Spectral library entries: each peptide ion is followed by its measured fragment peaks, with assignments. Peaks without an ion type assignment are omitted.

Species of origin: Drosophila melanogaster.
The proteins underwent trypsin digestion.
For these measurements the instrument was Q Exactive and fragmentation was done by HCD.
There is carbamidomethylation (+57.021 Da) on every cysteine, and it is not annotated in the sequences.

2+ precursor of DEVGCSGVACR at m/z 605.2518
102.06 14 immonium E; 133.04 35 immonium C(cam); 158.09 16 y1-NH3; 175.12 52 y1; 217.08 83 a2
218.06 10 int. GC; 228.13 10 int. GVA; 245.08 100 b2; 389.16 15 y3-NH3; 406.18 26 y3
505.25 10 y4; 562.28 27 y5; 649.30 49 y6; 809.34 19 y7; 866.36 95 y8
965.43 13 y9
Match confidence: high, 99%